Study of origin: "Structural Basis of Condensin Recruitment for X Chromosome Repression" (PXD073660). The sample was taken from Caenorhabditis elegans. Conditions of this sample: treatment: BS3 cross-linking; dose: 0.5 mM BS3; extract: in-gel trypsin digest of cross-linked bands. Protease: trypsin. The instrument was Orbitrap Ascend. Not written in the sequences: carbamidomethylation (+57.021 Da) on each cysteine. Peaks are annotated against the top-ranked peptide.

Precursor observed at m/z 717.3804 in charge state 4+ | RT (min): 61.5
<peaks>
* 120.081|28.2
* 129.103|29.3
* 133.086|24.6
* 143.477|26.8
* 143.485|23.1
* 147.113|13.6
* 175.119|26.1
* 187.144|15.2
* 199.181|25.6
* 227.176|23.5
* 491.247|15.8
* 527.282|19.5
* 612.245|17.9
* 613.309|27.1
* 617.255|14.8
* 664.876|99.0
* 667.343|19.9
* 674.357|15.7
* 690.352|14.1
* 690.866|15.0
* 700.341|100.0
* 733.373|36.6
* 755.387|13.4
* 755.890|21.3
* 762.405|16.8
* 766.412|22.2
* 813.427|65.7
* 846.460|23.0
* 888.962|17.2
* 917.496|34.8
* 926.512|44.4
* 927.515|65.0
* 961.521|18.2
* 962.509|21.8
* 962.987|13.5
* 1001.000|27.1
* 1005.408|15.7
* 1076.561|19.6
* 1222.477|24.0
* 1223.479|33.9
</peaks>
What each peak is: y1 = 147.11, y5 = 491.25, y7 = 733.37, y8 = 846.46, y9 = 917.50, b7 = 667.34, b8 = 766.41, b14++ = 755.39, y1-H2O = 129.10, b14++ iso1 = 755.89
Sequence: [Delta:H(2)C(2)]-LNGGDIAVLCQDKVLQAQALELTDAGK
Confidence: doubtful, 35%